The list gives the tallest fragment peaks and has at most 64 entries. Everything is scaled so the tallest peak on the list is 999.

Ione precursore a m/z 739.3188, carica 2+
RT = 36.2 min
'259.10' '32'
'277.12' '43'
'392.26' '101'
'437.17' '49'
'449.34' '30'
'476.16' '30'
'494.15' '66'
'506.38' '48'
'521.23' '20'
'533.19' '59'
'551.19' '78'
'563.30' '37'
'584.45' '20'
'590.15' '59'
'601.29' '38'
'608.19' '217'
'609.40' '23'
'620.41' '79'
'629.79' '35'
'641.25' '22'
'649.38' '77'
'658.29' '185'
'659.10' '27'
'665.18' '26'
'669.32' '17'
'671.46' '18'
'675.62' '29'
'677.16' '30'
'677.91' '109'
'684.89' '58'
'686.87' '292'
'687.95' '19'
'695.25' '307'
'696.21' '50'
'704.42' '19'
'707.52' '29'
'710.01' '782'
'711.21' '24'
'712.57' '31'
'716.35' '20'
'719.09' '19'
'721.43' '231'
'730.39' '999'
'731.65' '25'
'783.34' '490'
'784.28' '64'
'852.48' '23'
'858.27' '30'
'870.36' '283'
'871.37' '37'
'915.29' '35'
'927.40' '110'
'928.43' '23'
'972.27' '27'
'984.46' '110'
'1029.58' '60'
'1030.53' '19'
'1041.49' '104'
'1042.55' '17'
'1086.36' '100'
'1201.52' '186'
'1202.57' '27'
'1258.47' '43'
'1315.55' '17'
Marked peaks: 259.10 [y4-18] | 277.12 [y4] | 392.26 [b1] | 449.34 [b2] | 506.38 [b3] | 533.19 [y7-18] | 551.19 [y7] | 563.30 [b4] | 590.15 [y8-18] | 608.19 [y8] | 677.16 [y9-18] | 695.25 [y9] | 696.21 [y9 13C] | 730.39 [p-18(2+)] | 783.34 [b6] | 784.28 [b6 13C] | 852.48 [b7-18] | 870.36 [b7] | 871.37 [b7 13C] | 915.29 [y11] | 927.40 [b8] | 928.43 [b8 13C] | 972.27 [y12] | 1086.36 [y14] | 1201.52 [b11] | 1202.57 [b11 13C] | 1258.47 [b12] | 1315.55 [b13]
Hits:
1) (+304.21)-SGGGYGSGC(+57.02)GGGGGS - 0.85
2) (+304.21)-SGGGGYSGC(+57.02)GGGGGS - 0.10
The order of two neighbouring residues is in doubt.
PTMs: a TMTpro tag on the N-terminus and carbamidomethylation on C9; Chemical formula: C51[13C]7H89N17[15N]2O24S; Calculated mass: 1476.6224 Da; Precursor error: +0.4 ppm; Bonds covered: 10 of 14; Organism: Homo sapiens; Measured neutral mass: 1476.623 Da; Specificity: one end was not made by the enzyme; Order not shown by the fragments: Y5-G6, C9-G11, G14-S15

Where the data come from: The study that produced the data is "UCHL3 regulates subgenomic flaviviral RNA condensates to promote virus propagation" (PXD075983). The specimen is from Homo sapiens. The sample was digested using trypsin. Mass spectrometer Q Exactive HF, fragmentation CID. Fragment masses are of low resolution, good to about 0.5 m/z.